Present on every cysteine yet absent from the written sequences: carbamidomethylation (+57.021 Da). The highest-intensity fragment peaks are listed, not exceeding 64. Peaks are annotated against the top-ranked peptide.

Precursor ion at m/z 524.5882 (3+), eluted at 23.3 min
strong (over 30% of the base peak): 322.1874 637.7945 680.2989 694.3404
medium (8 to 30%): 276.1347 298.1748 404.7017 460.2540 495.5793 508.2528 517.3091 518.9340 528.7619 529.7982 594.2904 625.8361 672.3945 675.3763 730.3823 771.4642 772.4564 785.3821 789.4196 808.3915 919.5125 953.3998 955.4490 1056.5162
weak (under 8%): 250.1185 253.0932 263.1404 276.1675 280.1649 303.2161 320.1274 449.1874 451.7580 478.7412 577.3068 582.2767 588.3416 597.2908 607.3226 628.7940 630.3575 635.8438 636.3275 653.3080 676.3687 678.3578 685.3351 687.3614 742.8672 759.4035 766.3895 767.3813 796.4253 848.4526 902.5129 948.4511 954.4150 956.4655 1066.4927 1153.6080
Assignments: b(3)-H2O 280.1649, b(3) 298.1748, internal SMT 320.1274, y(2) 322.1874, y(7)++ 404.7017, y(13)+++ 495.5793, y(4) 508.2528, y(9)++ 528.7619, y(10)++ 594.2904, y(11)-H2O++ 628.7940, y(11)++ 637.7945, y(6) 680.2989, y(12)-H2O++ 685.3351, y(12)++ 694.3404, y(13)++ 742.8672, y(7) 808.3915, y(8) 955.4490, y(9) 1056.5162
Possible sequences: {"SPISMTFKGDADFR": "very strong"}
Monoisotopic mass: 1570.7450 Da
Precursor error: -1.4 ppm
Explained intensity: 51%

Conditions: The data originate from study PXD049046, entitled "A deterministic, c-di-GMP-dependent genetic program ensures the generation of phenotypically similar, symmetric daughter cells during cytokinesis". Species sampled: Myxococcus xanthus. Digestion: trypsin. The spectra come from Orbitrap Exploris 480, and fragmentation was by HCD.